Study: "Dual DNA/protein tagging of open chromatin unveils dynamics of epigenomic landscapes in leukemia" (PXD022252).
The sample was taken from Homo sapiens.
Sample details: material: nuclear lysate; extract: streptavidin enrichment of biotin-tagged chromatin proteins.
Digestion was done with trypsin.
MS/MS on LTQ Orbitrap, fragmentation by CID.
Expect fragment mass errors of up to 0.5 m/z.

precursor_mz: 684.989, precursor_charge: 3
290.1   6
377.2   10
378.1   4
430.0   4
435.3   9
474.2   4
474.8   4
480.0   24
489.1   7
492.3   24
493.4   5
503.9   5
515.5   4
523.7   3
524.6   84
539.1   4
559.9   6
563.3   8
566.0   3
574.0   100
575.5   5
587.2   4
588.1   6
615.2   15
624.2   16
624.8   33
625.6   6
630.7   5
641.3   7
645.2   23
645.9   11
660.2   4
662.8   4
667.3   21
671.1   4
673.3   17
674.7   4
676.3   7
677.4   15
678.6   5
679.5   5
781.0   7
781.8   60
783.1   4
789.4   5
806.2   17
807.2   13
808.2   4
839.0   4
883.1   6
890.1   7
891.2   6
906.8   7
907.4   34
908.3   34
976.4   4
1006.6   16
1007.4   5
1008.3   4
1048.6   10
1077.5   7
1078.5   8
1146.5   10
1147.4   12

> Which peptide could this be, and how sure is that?
1) [TMT6plex]-EEVSGSSAAVTENADSDR [99%]

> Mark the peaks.
290.1 (y2), 377.2 (y3), 378.1 (y3 13C), 474.2 (y4-H2O), 492.3 (y4), 493.4 (y4 13C), 503.9 (y9^2), 524.6 (b9^2), 563.3 (y5), 574.0 (b10^2), 587.2 (b3), 615.2 (b11-H2O^2), 624.8 (b11^2), 677.4 (y6), 678.6 (y6 13C), 781.8 (b14^2), 806.2 (y7), 907.4 (y8), 976.4 (b8), 1006.6 (y9), 1007.4 (y9 13C), 1077.5 (y10), 1146.5 (b10)

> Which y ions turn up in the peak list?
y2, y3, y4, y5, y6, y7, y8, y9 and y10.

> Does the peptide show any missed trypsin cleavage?
Zero.

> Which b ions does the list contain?
b3, b8, b9, b10, b11 and b14.